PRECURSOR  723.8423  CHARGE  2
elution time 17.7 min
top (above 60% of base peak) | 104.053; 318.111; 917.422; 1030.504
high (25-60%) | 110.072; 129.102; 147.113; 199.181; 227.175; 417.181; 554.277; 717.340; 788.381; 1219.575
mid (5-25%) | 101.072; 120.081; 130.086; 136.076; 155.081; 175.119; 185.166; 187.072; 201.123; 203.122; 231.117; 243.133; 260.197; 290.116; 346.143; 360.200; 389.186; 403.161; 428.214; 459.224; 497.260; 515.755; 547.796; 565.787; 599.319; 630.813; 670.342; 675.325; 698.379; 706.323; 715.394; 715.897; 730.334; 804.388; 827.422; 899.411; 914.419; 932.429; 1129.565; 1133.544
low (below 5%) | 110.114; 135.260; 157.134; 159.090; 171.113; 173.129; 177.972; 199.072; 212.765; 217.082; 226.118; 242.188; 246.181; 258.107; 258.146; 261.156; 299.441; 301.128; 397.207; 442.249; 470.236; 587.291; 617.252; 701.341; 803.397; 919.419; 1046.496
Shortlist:
1. ADMVIEAYGHGQR (confident, 99%)
Elemental formula: C61H95N19O20S
Explained intensity: 60%
Bond coverage: 10 of 12
Source protein: Pyridoxal phosphate homeostasis protein (PLPBP, O94903)
Organism: Homo sapiens
Order taken from the database: A1-D2, G11-Q12
Ion assignments: {"y8+": 917.422, "y9+": 1030.504, "b3+": 318.111, "immonium M": 104.053, "y7+": 788.381, "y6+": 717.340, "b4+": 417.181, "y5+": 554.277, "immonium H": 110.072, "y1+": 175.119, "b9-H2O+": 932.429, "immonium Y": 136.076, "a4+": 389.186, "y10+": 1129.565, "b2+": 187.072, "y3+": 360.200, "internal MV": 231.117, "y8-H2O+": 899.411, "y9++": 515.755, "internal DMVI": 459.224, "internal DMV": 346.143, "y4+": 497.260, "internal MV-CO": 203.122, "immonium Q": 101.072, "y11++": 630.813, "internal IE": 243.133, "a3+": 290.116, "b7+": 730.334}

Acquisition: Sample source (organism): Homo sapiens. MS2 fragmentation method: HCD.